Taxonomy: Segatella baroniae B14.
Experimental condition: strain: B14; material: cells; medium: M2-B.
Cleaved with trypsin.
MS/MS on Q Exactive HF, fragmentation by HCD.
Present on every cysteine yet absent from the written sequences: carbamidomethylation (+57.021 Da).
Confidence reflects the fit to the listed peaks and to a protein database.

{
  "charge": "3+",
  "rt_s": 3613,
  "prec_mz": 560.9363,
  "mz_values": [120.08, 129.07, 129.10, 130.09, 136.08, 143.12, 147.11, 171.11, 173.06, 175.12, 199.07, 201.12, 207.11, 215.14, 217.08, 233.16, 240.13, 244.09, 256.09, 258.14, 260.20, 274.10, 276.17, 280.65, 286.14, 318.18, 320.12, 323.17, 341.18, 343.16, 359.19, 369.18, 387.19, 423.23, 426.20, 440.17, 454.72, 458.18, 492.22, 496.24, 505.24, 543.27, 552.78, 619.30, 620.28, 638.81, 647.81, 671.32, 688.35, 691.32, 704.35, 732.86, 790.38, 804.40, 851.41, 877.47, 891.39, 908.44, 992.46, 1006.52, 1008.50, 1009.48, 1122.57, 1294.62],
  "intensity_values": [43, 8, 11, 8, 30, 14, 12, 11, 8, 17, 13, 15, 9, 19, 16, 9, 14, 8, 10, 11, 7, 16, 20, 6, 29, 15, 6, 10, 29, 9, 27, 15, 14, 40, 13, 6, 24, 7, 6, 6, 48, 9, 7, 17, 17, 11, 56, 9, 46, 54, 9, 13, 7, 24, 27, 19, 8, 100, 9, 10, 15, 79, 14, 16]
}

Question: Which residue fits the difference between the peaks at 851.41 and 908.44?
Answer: Subtraction gives 57.03, which matches the residue mass of glycine (G) (57.02).

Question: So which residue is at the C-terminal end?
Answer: Arginine, i.e. R.

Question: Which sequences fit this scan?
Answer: TN[Deamidated]GLGDLTGYQHFTR
How sure: 99%

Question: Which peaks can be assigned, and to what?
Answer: immonium F = 120.08, immonium Y = 136.08, int GL-CO = 143.12, int GL = 171.11, int N[Deamidated]G = 173.06, y1 = 175.12, b2-H2O = 199.07, int LT = 215.14, b2 = 217.08, b3-H2O = 256.09, b3 = 274.10, y2 = 276.17, y4++ = 280.65, int N[Deamidated]GL = 286.14, int N[Deamidated]GLG = 343.16, a4 = 359.19, b4-H2O = 369.18, b4 = 387.19, y3 = 423.23, b5-H2O = 426.20, y7++ = 454.72, y8-H2O++ = 496.24, y8++ = 505.24, y4-NH3 = 543.27, y9-H2O++ = 552.78, y10++ = 619.30, y11-H2O++ = 638.81, y11++ = 647.81, y5-NH3 = 671.32, y5 = 688.35, y12++ = 704.35, y13++ = 732.86, y14++ = 790.38, y6 = 851.41, y7 = 908.44, y8-NH3 = 992.46, y8 = 1009.48, y9 = 1122.57, y11 = 1294.62

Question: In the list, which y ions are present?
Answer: y1, y2, y3, y4, y5, y6, y7, y8, y9, y10, y11, y12, y13 and y14.